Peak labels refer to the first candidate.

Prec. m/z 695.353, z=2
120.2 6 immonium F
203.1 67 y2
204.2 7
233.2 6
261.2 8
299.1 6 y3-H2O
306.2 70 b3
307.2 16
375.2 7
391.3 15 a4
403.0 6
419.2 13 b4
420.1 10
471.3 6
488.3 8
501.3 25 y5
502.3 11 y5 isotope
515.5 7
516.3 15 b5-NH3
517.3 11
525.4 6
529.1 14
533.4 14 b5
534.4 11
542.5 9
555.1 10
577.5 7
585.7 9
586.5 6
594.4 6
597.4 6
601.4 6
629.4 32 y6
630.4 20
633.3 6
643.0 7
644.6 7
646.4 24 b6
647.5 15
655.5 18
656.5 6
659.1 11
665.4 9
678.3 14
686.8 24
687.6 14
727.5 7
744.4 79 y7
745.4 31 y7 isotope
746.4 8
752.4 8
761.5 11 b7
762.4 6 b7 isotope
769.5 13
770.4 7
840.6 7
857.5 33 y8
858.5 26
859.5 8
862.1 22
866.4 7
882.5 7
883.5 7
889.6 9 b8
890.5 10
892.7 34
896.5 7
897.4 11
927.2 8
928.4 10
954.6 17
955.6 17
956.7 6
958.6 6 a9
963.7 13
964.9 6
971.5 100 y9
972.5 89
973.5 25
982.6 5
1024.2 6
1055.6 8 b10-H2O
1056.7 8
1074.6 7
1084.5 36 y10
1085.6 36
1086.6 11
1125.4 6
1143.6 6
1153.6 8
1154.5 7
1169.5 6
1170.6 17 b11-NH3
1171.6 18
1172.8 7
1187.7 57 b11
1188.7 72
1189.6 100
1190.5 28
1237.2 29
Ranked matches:
1. TGFINLDKPSNPS - 99%
Molecular formula: C61H96N16O21; Theoretical neutral mass: 1388.6936 Da; Cleavages seen: 7 of 12; From protein: H/ACA ribonucleoprotein complex subunit DKC1 (DKC1, O60832); Taxon: Homo sapiens; Precursor neutral mass: 1388.691 Da; Residues whose order the peaks leave open: T1-F3, P9-N11, P12-S13

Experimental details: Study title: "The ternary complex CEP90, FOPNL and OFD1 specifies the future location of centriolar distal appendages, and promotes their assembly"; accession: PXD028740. The sample material stems from Homo sapiens. Enzyme: trypsin. Acquisition: CID on Orbitrap Fusion. Low-resolution MS/MS; allow 0.5 m/z on fragment masses.